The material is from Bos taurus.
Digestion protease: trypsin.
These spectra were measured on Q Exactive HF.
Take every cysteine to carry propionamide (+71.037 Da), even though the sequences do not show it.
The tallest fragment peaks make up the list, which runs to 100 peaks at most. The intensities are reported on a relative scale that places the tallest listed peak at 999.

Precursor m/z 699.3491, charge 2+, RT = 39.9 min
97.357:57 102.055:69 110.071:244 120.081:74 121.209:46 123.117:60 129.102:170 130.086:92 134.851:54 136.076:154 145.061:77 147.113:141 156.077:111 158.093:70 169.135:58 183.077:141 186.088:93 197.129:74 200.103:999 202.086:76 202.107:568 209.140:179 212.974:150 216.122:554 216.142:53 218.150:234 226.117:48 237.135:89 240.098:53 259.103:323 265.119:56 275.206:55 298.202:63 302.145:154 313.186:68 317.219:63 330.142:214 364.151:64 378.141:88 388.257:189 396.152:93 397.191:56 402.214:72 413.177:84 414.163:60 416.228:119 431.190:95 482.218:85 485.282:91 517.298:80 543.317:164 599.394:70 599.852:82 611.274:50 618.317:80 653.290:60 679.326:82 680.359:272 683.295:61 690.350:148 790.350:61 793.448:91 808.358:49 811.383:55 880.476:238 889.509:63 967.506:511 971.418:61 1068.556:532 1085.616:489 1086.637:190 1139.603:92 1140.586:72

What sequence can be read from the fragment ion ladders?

Neutral precursor mass: 1396.684 Da, from m/z 699.3491 at charge 2+.

Start at 19.018 (water plus a proton) and follow the y series from the C-terminus:
y1 147.113: +128.095 = K
y2 218.150: +71.037 = A
y3 317.219: +99.069 = V
y4 388.257: +71.038 = A
y5 517.298: +129.041 = a gap consistent with E
y6 680.359: +163.061 = Y
y7 793.448: +113.089 = L/I
y8 880.476: +87.028 = S
y9 967.506: +87.030 = S
y10 1068.556: +101.050 = T
y11 1139.603: +71.047 = A
MH+ minus the last y ion: 258.09 = a gap consistent with E + E

b-ion ladder, read starting at the N-terminus, from a single proton (1.007):
b2 145.061: +144.054 = a mass that would fit G + S
b3 259.103: +114.042 = N
b4 330.142: +71.039 = A
b5 431.190: +101.048 = T

Reading, N- to C-terminus: (144.054 Da)NATSSLY(129.041 Da)AVAK (unresolved stretches are given as masses). Each L may be isoleucine.

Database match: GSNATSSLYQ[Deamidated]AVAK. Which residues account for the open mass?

The gap of 144.054 is GS, calculated 144.053.
The gap of 129.041 is Q[Deamidated], calculated 129.043.
Total: 1396.683 Da calculated, 1396.684 Da from the precursor.

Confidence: high
Peaks accounted for: y1-H2O+ (129.10), y1-NH3+ (130.09), Y immonium (136.08), b2+ (145.06), y1+ (147.11), y2+ (218.15), b3+ (259.10), a4+ (302.15), y3+ (317.22), b4+ (330.14), internal YQ[Deamidated]A (364.15), y4+ (388.26), b5-H2O+ (413.18), b5-NH3+ (414.16), b5+ (431.19), y5+ (517.30), y12-H2O++ (618.32), y6+ (680.36), parent-H2O++ (690.35), y7+ (793.45), y8+ (880.48), y9+ (967.51), y10+ (1068.56), y11+ (1139.60)